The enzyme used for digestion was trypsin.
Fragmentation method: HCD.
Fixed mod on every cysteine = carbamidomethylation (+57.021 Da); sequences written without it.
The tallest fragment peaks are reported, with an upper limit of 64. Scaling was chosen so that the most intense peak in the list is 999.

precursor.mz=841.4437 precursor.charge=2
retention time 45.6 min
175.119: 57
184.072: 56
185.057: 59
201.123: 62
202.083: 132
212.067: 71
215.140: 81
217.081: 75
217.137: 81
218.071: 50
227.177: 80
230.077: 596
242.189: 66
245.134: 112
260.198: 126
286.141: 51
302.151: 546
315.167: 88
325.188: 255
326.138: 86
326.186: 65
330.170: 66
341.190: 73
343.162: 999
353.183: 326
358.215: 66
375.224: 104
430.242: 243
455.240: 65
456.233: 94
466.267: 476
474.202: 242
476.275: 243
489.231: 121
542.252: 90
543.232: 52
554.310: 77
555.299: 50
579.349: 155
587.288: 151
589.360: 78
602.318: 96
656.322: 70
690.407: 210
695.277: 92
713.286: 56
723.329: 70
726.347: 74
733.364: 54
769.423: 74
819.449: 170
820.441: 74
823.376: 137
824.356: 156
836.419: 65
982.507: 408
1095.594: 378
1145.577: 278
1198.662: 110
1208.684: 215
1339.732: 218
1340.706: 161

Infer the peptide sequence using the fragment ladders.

Converting the precursor at m/z 841.4437 (2+) to neutral mass gives 1680.873 Da.

y ladder from the C-terminus, baseline water + proton = 19.018:
y2 260.198: +241.180 = tentatively K + L/I, order unknown
y3 375.224: +115.026 = D
y4 476.275: +101.051 = T
y5 589.360: +113.085 = L/I
y6 690.407: +101.047 = T
y7 819.449: +129.042 = E
y8 982.507: +163.058 = Y
y9 1095.594: +113.087 = L/I
y10 1208.684: +113.090 = L/I
y11 1339.732: +131.048 = M
Going from the last y ion to the whole peptide (MH+): 342.15 = a stretch that the mass alone does not identify

b series from the N-terminal end, starting value H+ (1.007):
b2 230.077: +229.070 = tentatively D + N, order unknown
b3 343.162: +113.085 = L/I
b4 474.202: +131.040 = M
b5 587.288: +113.086 = L/I

Putting the steps together: {229.070}LMLLYETLTD{241.180}. This is not a full sequence. Read L as L or I.

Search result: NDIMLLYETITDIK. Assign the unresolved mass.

ND accounts for the 229.070 gap (calc. 229.070).
IK accounts for the 241.180 gap (calc. 241.179).
The peptide's calculated mass is 1680.864 Da.

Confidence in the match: 99%
Identified fragments: 202.083 (a2) | 212.067 (b2-H2O) | 215.140 (int. TI) | 217.081 (int. TD) | 217.137 (int. IM-CO) | 227.177 (int. LL) | 230.077 (b2) | 242.189 (y2-H2O) | 245.134 (int. IM) | 260.198 (y2) | 315.167 (a3) | 326.138 (b3-NH3) | 343.162 (b3) | 358.215 (int. IML) | 375.224 (y3) | 474.202 (b4) | 476.275 (y4) | 587.288 (b5) | 589.360 (y5) | 690.407 (y6) | 819.449 (y7) | 982.507 (y8) | 1095.594 (y9) | 1208.684 (y10) | 1339.732 (y11)